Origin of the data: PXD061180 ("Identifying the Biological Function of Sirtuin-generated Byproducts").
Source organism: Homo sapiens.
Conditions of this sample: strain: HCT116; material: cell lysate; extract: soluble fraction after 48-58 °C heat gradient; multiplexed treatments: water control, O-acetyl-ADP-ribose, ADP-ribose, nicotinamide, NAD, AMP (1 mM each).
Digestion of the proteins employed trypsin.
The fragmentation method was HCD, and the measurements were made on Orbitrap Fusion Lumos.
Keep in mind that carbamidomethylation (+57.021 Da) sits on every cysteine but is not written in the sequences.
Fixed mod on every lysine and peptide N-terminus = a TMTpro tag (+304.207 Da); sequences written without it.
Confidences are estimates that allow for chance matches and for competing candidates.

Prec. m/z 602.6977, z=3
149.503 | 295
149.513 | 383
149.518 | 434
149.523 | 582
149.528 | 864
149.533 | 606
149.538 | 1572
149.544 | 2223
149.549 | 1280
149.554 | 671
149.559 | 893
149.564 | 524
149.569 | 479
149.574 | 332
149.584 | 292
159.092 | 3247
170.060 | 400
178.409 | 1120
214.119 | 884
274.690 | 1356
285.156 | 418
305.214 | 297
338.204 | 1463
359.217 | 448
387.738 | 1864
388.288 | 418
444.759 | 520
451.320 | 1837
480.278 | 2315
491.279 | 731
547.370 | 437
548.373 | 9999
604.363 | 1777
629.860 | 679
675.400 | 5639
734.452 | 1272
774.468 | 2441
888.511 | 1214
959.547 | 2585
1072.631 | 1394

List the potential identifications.
GEIAVNALWPK
Estimated confidence: 99%
Other possibilities: none

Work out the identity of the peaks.
y1 at 451.320, y2 at 548.373, y2²⁺ at 274.690, y3 at 734.452, b2 at 491.279, b3 at 604.363, b4 at 675.400, b5 at 774.468, b6 at 888.511, b7 at 959.547, b8 at 1072.631, y3-NH3²⁺ at 359.217, VN internal at 214.119, AVN internal at 285.156, Imm-W at 159.092, intact tag at 305.214

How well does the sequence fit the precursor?
That is an error of +0.9 ppm, since the calculated m/z is 602.6972.